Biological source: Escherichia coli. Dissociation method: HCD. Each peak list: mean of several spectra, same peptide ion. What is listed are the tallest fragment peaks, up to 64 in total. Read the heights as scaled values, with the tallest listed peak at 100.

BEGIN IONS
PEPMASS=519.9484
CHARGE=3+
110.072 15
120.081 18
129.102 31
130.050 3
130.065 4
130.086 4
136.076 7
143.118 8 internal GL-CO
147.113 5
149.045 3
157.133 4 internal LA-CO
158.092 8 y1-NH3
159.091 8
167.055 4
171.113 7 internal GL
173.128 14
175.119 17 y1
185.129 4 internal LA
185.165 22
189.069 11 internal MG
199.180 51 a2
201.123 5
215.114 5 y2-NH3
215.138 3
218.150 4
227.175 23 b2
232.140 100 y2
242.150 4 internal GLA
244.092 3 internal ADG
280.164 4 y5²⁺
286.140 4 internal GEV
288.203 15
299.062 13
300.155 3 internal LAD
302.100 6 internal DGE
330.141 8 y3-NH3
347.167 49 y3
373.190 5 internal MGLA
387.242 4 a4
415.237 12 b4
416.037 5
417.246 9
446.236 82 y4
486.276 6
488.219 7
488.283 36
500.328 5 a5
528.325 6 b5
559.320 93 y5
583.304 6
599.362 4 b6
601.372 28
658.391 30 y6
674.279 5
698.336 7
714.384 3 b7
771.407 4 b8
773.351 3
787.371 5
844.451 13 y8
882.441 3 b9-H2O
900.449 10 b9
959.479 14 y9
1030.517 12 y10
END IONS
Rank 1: LIMGLADGEVLVDGR
Confidence: 0.99
Elemental formula: C67H116N18O22S; Calculated monoisotopic mass: 1556.8232 Da; Explained intensity: 68%; Species: Escherichia coli